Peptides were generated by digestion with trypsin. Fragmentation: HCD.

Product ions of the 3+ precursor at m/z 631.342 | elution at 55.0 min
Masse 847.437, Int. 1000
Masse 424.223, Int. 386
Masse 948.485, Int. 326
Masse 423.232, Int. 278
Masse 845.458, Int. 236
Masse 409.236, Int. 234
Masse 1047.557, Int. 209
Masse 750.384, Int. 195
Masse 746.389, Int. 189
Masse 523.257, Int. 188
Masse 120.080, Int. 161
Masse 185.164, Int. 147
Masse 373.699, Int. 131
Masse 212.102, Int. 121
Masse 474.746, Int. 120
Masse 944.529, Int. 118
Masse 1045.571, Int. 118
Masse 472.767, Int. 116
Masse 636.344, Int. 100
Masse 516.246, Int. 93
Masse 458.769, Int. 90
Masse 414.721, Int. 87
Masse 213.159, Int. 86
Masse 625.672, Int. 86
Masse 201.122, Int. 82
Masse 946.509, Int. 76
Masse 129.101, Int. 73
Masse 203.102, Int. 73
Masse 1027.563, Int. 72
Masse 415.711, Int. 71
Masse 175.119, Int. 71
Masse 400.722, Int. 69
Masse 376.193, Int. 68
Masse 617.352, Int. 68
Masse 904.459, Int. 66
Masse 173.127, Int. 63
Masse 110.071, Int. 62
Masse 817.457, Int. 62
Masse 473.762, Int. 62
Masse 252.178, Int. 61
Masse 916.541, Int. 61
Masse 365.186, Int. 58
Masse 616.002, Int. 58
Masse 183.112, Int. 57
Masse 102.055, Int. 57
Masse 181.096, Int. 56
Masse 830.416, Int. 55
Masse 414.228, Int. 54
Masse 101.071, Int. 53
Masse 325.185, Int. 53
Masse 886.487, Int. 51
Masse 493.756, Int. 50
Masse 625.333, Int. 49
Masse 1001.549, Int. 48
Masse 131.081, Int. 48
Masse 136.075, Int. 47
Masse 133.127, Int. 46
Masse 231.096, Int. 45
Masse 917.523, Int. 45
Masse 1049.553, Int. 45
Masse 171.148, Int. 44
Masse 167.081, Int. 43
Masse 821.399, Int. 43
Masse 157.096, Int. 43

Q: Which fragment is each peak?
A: 175.119 y1+ +R, 376.193 y3+ +NS, 523.257 y4+ +F, 636.344 y5+ +I, 750.384 y6+ +N, 847.437 y7+ +P, 424.223 y7++, 948.485 y8+ +T, 474.746 y8++, 1047.557 y9+ +V, 617.352 b5+, 746.389 b6+ +E, 373.699 b6++, 845.458 b7+ +V, 423.232 b7++, 944.529 b8+ +V, 472.767 b8++, 1045.571 b9+ +T, 830.416 y7-NH3+, 415.711 y7-NH3++, 365.186 b6-NH3++, 414.228 b7-H2O++, 414.721 b7-NH3++, 1027.563 b9-H2O+, 625.333 precursor-H2O+++, 946.509 precursor++, 173.127 internal-VT-CO, 183.112 internal-VT-H2O, 201.122 internal-VT, 212.102 internal-PN, 325.185 internal-PNI, 101.071 Q immonium, 102.055 E immonium, 120.080 F immonium, 625.672 precursor-H2O+++ iso1

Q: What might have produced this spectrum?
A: KRGFQEVVTPNIFNSR (prob. 0.99)

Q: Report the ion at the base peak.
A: The peak at m/z 847.437 is y7+: the last 7 residues (PNIFNSR), charge 1+.

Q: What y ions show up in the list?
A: y1, y3, y4, y5, y6, y7, y8 and y9.